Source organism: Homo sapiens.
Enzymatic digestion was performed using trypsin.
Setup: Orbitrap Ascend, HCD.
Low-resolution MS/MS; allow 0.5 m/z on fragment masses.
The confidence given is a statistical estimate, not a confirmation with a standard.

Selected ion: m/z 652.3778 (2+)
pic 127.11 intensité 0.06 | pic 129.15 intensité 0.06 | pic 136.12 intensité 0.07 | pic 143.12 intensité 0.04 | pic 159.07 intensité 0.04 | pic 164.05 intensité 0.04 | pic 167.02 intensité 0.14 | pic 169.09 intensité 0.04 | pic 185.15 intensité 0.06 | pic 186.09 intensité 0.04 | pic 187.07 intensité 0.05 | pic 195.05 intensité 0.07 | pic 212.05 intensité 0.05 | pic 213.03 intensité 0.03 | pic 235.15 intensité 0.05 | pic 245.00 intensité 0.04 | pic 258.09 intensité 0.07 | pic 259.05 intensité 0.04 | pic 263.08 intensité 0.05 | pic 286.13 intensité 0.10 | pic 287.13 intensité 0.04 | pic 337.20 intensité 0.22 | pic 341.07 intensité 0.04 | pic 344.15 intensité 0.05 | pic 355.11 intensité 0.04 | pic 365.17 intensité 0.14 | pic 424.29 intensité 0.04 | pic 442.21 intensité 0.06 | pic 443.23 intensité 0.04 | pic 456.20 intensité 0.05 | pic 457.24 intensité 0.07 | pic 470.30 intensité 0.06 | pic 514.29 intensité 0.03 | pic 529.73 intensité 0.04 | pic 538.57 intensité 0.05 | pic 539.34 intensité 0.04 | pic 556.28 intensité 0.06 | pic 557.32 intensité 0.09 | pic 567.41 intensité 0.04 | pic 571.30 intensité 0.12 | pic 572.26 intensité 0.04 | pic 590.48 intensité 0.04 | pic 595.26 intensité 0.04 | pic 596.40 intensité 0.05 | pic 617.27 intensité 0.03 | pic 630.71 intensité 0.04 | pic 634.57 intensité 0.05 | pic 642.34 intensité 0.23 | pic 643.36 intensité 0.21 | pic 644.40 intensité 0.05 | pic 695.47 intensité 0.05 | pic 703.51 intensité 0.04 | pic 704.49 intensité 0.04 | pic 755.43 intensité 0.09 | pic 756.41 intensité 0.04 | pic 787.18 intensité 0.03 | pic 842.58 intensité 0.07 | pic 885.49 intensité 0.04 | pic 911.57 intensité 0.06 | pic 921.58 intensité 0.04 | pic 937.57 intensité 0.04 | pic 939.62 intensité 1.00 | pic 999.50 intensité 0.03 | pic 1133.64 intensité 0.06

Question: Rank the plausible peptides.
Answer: AVGHPFVIQLGR[+10.0083]
Match confidence: near certain, 99%

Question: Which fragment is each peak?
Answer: 143.12 = a2; 167.02 = y1-H2O; 185.15 = y1; 337.20 = a4 or y3-H2O; 365.17 = b4; 470.30 = y8^2; 567.41 = y10^2; 596.40 = y5; 695.47 = y6; 842.58 = y7; 939.62 = y8; 1133.64 = y10

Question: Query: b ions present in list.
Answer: b4.

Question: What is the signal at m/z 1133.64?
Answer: The ion y10 gives the peak at m/z 1133.64; it corresponds to the last 10 residues (GHPFVIQLGR), charge 1+.

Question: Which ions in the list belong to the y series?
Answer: y1, y5, y6, y7, y8 and y10.